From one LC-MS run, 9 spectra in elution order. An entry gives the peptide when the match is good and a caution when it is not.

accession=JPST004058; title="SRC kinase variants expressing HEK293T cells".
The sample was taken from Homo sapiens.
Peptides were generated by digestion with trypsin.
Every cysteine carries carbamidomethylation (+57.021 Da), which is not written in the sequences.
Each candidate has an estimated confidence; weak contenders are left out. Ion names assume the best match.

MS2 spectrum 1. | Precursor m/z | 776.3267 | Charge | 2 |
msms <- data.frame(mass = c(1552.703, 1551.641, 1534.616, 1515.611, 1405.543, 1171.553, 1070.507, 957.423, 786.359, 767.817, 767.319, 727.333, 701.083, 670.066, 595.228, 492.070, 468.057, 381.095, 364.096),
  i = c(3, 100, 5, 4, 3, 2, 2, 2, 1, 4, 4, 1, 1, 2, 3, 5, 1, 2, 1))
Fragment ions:
786.36: y6
957.42: y8 +NG
1070.51: y9 +I
1171.55: y10 +T
381.10: b2 +Y(+79.97)H
595.23: b4 +TI
1405.54: b11
727.33: precursor-H3PO4++
767.32: precursor-H2O++
767.82: precursor-NH3++
1551.64: precursor
Top candidate: Y(+79.97)HTINGHNCEVK [fairly high, 90%]
Modified residues: phosphorylation on Y1
Elemental formula: C62H95N20O23PS
Theoretical neutral mass: 1550.6337 Da
Explained intensity: 85%
Protein's organism: Homo sapiens

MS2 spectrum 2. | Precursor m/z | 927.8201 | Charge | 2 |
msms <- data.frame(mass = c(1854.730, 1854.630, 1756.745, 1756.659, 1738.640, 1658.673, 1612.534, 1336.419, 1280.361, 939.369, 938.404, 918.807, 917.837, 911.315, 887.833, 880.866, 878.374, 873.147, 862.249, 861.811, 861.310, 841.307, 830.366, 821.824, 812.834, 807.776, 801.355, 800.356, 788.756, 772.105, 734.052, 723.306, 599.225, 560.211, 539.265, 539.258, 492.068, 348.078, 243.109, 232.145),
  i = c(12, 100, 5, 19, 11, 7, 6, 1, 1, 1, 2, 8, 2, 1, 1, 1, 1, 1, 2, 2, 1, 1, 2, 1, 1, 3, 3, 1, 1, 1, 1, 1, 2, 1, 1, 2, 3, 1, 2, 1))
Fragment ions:
539.26: y5
800.36: y8 +SSS
1612.53: y16
243.11: b2 +NQ
821.82: y17-H3PO4++
560.21: b6-NH3
918.81: precursor-H2O++
1854.63: precursor
Top candidate: NQGGYGGS(+79.97)SS(+79.97)SSSYGSGR [very low, 10%] or NQGGYGGS(+79.97)S(+79.97)SSSSYGSGR [very low, 10%] or NQGGY(+79.97)GGSS(+79.97)SSSSYGSGR [very low, 5%] or NQGGY(+79.97)GGS(+79.97)SSSSSYGSGR [very low, 5%]

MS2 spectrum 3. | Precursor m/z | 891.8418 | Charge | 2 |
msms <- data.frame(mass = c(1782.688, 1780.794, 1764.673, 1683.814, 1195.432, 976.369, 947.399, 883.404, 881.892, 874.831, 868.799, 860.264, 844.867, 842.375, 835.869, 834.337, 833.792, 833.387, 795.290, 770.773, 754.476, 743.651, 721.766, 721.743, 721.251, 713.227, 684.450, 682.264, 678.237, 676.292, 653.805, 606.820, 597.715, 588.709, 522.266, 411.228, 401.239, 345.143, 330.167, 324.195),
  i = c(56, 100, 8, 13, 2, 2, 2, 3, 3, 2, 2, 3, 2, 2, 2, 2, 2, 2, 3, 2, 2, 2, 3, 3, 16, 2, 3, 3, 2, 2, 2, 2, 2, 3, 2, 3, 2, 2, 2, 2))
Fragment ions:
597.72: y9++
721.25: y11++ +SC
770.77: y12++ +V
676.29: b6
588.71: y9-H2O++
324.20: b3-H2O
411.23: b4-H2O
1782.69: precursor
Top candidate: ELVSCSNCT(+79.97)DYQAR [low, 40%] or ELVSCSNCTDY(+79.97)QAR [low, 40%] or ELVSCS(+79.97)NCTDYQAR [very low, 10%]
Protein's organism: Homo sapiens

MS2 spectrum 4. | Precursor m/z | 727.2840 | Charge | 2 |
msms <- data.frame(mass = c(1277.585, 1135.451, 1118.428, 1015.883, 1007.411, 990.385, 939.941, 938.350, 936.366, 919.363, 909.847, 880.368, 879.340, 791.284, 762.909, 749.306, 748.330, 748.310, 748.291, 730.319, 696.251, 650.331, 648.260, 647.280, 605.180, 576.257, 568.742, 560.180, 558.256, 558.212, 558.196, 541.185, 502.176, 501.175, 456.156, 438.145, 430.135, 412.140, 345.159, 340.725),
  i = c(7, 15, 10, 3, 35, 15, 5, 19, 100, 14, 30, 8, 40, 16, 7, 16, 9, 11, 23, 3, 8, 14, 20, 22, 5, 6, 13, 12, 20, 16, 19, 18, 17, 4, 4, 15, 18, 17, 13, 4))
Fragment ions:
748.31: y6
879.34: y7 +M
936.37: y8 +G
1007.41: y9 +A
1135.45: y10 +Q
647.28: y12++ +AS
558.21: y4-H2O
990.39: y9-NH3
1118.43: y10-NH3
430.14: b4-NH3
501.18: b5-NH3
558.20: b6-NH3
Top candidate: CASQAGMTAY(+79.97)GTR [fairly high, 95%]
Modified residues: phosphorylation on Y10
Elemental formula: C54H89N18O23PS2
Theoretical neutral mass: 1452.5527 Da
Explained intensity: 47%
Protein's organism: Homo sapiens

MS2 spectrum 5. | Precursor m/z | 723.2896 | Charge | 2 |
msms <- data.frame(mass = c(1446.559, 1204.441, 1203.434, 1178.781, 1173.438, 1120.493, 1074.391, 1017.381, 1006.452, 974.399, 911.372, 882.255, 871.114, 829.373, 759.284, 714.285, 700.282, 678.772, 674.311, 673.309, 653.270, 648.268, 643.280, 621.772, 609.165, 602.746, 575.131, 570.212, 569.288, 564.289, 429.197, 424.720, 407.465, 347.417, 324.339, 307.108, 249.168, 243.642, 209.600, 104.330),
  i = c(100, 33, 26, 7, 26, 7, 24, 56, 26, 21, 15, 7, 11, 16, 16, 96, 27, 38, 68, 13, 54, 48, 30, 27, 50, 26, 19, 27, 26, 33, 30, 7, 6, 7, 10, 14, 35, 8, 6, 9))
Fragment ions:
673.31: y5
1017.38: y7 +TY(+79.97)
1074.39: y8 +G
1203.43: y9 +E
429.20: b4
911.37: b8-H2O
674.31: precursor-H3PO4++
714.29: precursor-H2O++
1204.44: y9 13C
Top candidate: IEEGTY(+79.97)GVVY(+79.97)R [fairly high, 90%]
Modified residues: phosphorylation on Y6 and phosphorylation on Y10
Elemental formula: C58H90N14O25P2
Theoretical neutral mass: 1444.5677 Da
Explained intensity: 33%

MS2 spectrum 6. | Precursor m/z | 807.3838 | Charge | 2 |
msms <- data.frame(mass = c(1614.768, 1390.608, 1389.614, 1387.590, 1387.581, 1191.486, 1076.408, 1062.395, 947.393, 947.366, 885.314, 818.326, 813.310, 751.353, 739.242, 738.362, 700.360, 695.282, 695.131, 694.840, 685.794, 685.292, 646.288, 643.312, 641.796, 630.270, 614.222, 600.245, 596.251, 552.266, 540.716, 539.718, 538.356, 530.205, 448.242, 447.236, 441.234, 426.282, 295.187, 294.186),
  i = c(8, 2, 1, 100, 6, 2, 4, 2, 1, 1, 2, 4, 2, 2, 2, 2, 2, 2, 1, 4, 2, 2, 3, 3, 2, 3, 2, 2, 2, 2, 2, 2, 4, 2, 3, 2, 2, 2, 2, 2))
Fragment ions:
447.24: y3 +HYK
818.33: y5 +Y(+79.97)Q
947.37: y6 +E
1076.41: y7 +E
1387.59: y10 +PTL
538.36: b5
685.29: y10-H2O++
685.79: y10-NH3++
441.23: internal-PTLE
813.31: internal-PTLEEY(+79.97)
Top candidate: IIPTLEEY(+79.97)QHYK [fairly high, 85%]
Modified residues: phosphorylation on Y8
Elemental formula: C72H109N16O24P
Theoretical neutral mass: 1612.7538 Da
Explained intensity: 62%
Protein's organism: Homo sapiens

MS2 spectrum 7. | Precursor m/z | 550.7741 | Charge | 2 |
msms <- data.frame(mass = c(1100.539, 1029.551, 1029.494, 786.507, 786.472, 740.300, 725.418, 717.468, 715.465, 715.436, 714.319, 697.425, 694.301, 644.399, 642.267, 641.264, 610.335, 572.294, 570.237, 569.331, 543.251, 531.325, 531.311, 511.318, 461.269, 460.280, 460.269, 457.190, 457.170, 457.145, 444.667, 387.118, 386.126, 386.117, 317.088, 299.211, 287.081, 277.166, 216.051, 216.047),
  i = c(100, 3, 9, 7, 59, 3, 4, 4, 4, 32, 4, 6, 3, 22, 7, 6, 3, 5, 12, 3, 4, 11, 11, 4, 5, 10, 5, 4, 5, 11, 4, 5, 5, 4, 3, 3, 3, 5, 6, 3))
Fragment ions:
460.28: y4
531.31: y5 +A
644.40: y6 +L
715.44: y7 +A
786.47: y8 +A
1029.49: y9 +Y(+79.97)
386.12: b3 +AY(+79.97)A
457.15: b4 +A
570.24: b5 +L
641.26: b6 +A
697.43: y7-H2O
694.30: b7-H2O
287.08: a2
1100.54: precursor
Top candidate: AY(+79.97)AALAALEK [high, 99%]
Modified residues: phosphorylation on Y2
Elemental formula: C47H78N11O17P
Theoretical neutral mass: 1099.5315 Da
Explained intensity: 71%
Protein's organism: Homo sapiens

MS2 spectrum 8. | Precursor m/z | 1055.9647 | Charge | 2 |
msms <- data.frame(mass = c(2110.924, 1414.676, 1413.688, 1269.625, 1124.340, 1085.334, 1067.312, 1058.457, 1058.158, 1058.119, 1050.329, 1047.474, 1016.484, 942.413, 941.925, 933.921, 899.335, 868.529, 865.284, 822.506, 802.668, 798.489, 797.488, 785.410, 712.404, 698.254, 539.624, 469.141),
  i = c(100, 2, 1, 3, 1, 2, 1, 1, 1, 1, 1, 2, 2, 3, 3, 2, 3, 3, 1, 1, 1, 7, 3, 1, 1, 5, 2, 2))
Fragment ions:
797.49: y7
868.53: y8 +A
1269.63: y11 +Y(+79.97)GT
1413.69: y13 +GS
698.25: b6
1085.33: b9 +GSY(+79.97)
1124.34: b10-H2O
2110.92: precursor
Top candidate: TGAPQY(+79.97)GSY(+79.97)GTAPVNLNIK [fairly high, 85%]
Modified residues: phosphorylation on Y6 and phosphorylation on Y9
Elemental formula: C87H137N23O34P2
Theoretical neutral mass: 2109.9174 Da
Explained intensity: 75%
Protein's organism: Homo sapiens

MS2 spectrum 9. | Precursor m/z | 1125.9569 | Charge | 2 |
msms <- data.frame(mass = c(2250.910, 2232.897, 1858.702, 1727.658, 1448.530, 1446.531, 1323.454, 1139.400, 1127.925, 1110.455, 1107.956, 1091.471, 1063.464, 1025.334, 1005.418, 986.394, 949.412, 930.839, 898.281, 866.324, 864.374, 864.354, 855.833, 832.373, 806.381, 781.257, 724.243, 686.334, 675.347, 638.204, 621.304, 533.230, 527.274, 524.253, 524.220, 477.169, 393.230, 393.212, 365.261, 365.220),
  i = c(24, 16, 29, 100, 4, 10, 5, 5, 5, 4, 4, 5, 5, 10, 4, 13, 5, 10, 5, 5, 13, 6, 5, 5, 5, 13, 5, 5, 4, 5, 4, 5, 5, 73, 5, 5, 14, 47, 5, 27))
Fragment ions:
477.17: y3 +SY(+79.97)K
724.24: y5 +SC
781.26: y6 +G
1025.33: y8 +ED
1727.66: y15
1858.70: y16 +M
986.39: y17++ +I
393.21: b4
524.25: b5 +M
621.30: b6 +P
806.38: b8 +GQ
365.22: a4
2250.91: precursor
533.23: internal-PGQSY
Top candidate: (-17.03)-QPAIMPGQSYGLEDGSCSY(+79.97)K [medium, 75%] or (-17.03)-QPAIMPGQSYGLEDGSCS(+79.97)YK [very low, 10%]
Protein's organism: Homo sapiens